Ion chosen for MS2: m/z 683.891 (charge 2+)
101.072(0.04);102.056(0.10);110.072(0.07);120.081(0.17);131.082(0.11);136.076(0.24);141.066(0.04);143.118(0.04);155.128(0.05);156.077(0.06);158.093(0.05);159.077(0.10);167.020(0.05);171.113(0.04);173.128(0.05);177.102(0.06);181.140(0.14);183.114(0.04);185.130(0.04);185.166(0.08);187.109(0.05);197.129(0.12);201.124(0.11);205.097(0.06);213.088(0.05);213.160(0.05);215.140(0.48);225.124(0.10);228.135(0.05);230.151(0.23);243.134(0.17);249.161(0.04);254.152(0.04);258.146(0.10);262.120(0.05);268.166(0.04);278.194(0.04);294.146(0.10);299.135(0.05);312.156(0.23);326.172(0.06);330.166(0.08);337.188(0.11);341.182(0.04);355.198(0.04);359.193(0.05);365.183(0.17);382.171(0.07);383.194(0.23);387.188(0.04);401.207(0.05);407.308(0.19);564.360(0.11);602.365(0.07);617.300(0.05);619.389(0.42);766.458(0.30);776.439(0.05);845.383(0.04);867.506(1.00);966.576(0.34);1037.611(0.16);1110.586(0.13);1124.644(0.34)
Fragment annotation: a1 102.056, imm. F 120.081, int(SA-CO) 131.082, int(SA-H2O) 141.066, int(AV-CO) 143.118, int(SA) 159.077, int(AV) 171.113, int(LS-CO) 173.128, y1 181.140, int(LS-H2O) 183.114, int(LS) 201.124, int(PD) 213.088, a2 215.140, b2-H2O 225.124, b2 243.134, int(SAV) 258.146, b3-H2O 312.156, int(PDI) 326.172, b3 330.166, int(SAVT) 359.193, b4-H2O 383.194, b4 401.207, y3 407.308, y5-NH3 602.365, y5 619.389, y6 766.458, y7 867.506, y8 966.576, y9 1037.611, y10 1124.644
Proposed peptide: ELSAVTFPDIIR(+6)
P(correct): 99%
PTMs: a heavy SILAC label on R12
Calculated mass: 1365.7599 Da
Matched intensity: 68%
Bonds covered: 8 of 11
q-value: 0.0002
Protein: Signal transducer and activator of transcription 1-alpha/beta (STAT1, P42224)
Location: 638-649
Organism: Homo sapiens
Order not shown by the fragments: E1-L2, P8-D9

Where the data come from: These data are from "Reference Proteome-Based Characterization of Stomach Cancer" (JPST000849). The sample was sourced from Homo sapiens. Experimental condition: strain: SNU-16; material: cells; health: stomach cancer; fraction: fraction 6. The peptides result from digestion with trypsin. How were the spectra acquired? On Q Exactive, using HCD.